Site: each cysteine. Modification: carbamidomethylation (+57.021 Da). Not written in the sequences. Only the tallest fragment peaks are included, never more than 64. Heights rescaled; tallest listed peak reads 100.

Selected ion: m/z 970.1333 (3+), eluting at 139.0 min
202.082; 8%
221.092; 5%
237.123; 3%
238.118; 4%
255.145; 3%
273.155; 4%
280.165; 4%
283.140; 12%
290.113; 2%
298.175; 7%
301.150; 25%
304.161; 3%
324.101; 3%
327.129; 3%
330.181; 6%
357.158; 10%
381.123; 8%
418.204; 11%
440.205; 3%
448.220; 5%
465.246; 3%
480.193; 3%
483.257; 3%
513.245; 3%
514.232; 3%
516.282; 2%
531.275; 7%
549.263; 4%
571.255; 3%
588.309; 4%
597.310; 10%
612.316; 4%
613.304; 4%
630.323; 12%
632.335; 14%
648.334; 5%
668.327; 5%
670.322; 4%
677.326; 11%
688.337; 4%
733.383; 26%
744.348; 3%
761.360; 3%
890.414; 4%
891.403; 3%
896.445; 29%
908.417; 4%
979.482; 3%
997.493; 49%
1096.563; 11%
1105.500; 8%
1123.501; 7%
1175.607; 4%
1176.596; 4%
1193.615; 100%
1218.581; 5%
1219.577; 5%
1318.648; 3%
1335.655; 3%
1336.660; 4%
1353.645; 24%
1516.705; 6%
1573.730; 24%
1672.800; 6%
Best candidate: NSVFTVMENTLVGYCPVTYTTLNER
How sure: very high, 99%
Other candidates: none found
PTMs: only the fixed ones
Elemental formula: C127H198N32O42S2
Theoretical neutral mass: 2907.3783 Da
Mass error: -0.1 ppm
Bond coverage: 19 of 24
From protein: Vitellogenin (NEMVEDRAFT_v1g205229, A7S177)
Position in protein: 221-245
Observed mass: 2907.378 Da
Cleavage: one end was not made by the enzyme
Annotated peaks:
- 202.082: b2
- 221.092: GY internal
- 273.155: a3
- 280.165: PVT-H2O internal
- 283.140: b3-H2O
- 298.175: PVT internal
- 301.150: b3
- 304.161: y2
- 324.101: YC internal
- 357.158: CPV internal
- 381.123: GYC internal
- 418.204: y3
- 448.220: b4
- 480.193: VGYC internal
- 549.263: b5
- 588.309: y10-H2O^2
- 597.310: y10^2
- 630.323: b6-H2O
- 632.335: y5
- 648.334: b6
- 668.327: y11-H2O^2
- 677.326: y11^2
- 733.383: y6
- 761.360: b7-H2O
- 890.414: b8-H2O
- 896.445: y7
- 908.417: b8
- 979.482: y8-H2O
- 997.493: y8
- 1096.563: y9
- 1105.500: b10-H2O
- 1123.501: b10
- 1175.607: y10-H2O
- 1176.596: y10-NH3
- 1193.615: y10
- 1218.581: b11-H2O
- 1219.577: b11-H2O M+1
- 1335.655: b12
- 1336.660: b12 M+1
- 1353.645: y11
- 1516.705: y12
- 1573.730: y13
- 1672.800: y14

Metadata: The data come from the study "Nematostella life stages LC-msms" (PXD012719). Sampled organism(s): Nematostella vectensis. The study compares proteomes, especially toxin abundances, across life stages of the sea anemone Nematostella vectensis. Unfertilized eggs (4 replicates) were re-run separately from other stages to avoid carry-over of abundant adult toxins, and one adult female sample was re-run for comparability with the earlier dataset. Enzyme: trypsin. Fragmentation by HCD; spectra measured on Q Exactive.